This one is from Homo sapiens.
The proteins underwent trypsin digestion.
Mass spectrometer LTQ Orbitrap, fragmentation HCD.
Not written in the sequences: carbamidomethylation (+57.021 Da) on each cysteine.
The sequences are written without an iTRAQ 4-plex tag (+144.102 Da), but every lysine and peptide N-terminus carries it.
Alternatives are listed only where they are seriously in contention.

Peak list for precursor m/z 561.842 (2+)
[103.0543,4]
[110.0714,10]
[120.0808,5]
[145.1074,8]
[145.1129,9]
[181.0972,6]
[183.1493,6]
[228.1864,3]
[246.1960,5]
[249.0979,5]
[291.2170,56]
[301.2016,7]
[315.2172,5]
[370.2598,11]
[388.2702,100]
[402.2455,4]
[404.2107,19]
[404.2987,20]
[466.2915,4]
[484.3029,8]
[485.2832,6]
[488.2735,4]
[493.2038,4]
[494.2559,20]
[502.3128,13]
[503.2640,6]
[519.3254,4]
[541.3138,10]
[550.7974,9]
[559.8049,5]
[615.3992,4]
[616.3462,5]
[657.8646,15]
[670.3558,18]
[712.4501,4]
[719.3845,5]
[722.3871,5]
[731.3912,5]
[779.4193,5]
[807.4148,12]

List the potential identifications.
ALFQDIK (prob. 0.95)

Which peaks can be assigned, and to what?
120.0808: F immonium; 291.2170: y1; 404.2987: y2; 519.3254: y3; 719.3845: b5

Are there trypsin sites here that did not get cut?
None present.

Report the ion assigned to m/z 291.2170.
The peak at m/z 291.2170 is the ion y1, which here means the last residue (K), charge 1+.

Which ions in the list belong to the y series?
y1, y2 and y3.

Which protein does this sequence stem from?
Ferritin light chain (FTL, P02792), residues 77 to 83.